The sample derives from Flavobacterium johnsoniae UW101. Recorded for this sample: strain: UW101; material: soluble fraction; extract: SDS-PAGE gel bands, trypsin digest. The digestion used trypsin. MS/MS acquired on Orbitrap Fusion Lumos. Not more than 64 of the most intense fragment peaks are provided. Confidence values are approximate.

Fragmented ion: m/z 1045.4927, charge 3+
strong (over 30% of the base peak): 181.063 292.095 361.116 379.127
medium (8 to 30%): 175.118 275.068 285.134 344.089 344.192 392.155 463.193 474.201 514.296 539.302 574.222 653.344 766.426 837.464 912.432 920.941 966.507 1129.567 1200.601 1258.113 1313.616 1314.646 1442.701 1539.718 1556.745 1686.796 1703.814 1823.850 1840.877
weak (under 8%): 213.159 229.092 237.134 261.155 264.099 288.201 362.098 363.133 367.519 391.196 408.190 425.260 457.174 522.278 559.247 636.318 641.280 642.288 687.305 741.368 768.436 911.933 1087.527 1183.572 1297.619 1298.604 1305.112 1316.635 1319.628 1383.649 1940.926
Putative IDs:
  M(diox)QSIQANNYLVHFNQNAYEALNNHLR: high, 85%
Formula: C135H204N42O43S; Theoretical neutral mass: 3133.4788 Da; Bonds covered: 18 of 25; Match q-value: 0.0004; From protein: 3-dehydroquinate synthase (Fjoh_2812, A5FG37); Protein positions: 1-26; Measured neutral mass: 3133.456 Da; Residues whose order the peaks leave open: M1-Q2, I4-Q5, A6-V11
Fragment annotation:
175.118,y1
213.159,int LV
229.092,int NN
237.134,int VH
264.099,a2
275.068,b2-NH3
285.134,int HF
288.201,y2
292.095,b2
361.116,b3-H2O
362.098,b3-NH3
379.127,b3
391.196,int NYL
392.155,int NNY
425.260,y3
463.193,int ANNY
474.201,b4-H2O
522.278,y4-NH3
539.302,y4
636.318,y5-NH3
653.344,y5
766.426,y6
837.464,y7
911.933,y15-H2O²⁺
912.432,y15-NH3²⁺
920.941,y15²⁺
966.507,y8
1129.567,y9
1183.572,y10-NH3
1200.601,y10
1258.113,y21²⁺
1297.619,y11-NH3
1313.616,y22-NH3²⁺
1314.646,y11
1442.701,y12
1539.718,y13-NH3
1556.745,y13
1686.796,y14-NH3
1703.814,y14
1823.850,y15-NH3
1840.877,y15